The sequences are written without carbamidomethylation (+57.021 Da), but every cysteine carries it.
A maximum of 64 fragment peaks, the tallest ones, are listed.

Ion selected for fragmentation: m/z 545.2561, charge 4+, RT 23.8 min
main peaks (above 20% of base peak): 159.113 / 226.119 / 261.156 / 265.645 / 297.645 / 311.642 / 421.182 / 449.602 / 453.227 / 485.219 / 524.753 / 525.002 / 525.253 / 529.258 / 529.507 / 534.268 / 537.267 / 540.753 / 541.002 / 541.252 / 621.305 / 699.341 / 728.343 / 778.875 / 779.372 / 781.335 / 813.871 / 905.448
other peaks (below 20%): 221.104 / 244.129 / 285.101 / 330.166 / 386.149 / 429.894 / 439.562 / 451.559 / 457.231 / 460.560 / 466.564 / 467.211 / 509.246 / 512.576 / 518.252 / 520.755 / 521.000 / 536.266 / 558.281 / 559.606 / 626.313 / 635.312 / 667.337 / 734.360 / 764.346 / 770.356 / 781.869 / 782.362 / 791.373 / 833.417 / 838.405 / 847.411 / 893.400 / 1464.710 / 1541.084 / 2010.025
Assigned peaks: y2+ +NK = 261.156 | y3+ +C = 421.182 | y4+ +I = 534.268 | y5+ +S = 621.305 | y6+ +C = 781.335 | y12++ = 728.343 | y13++ +T = 778.875 | y14++ +H = 847.411 | b2+ +HM(+15.99) = 285.101 | b4+ +VT = 485.219 | b5++ +H = 311.642 | b11++ = 635.312 | b12++ +Q = 699.341 | b12+++ = 466.564 | y2-NH3+ = 244.129 | y14-H2O++ = 838.405 | b2-CH4SO+ = 221.104 | b4-H2O+ = 467.211 | b5-CH4SO+ = 558.281 | b11-H2O++ = 626.313 | b13-H2O++ = 770.356 | b14-H2O++ = 813.871 | parent-CH4SO++++ = 529.258 | parent-H2O++++ = 540.753 | parent-NH3++++ = 541.002 | parent-CH4SO++++ isotope = 529.507 | parent-NH3++++ isotope = 541.252 | y13++ isotope = 779.372
Hits:
1. HM(+15.99)VTHTGVRAYQCSICNK - very high
Modifications: oxidation on M2; Mass error: +1.1 ppm; Intensity explained: 53%; Source protein: Zinc finger and BTB domain-containing protein 20 (ZBTB20, Q9HC78); Position in protein: 624-641; Observed mass: 2176.995 Da; Residues the ladder does not order: H1-M2, V3-T4, G7-Y11, N17-K18

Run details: Species of origin: Homo sapiens. Recorded for this sample: strain: U2OS; treatment: hydroxyurea; time: 2 h; extract: His10-SUMO-2 conjugate purification (denaturing). The proteins were cleaved with trypsin. The experiment used HCD for fragmentation.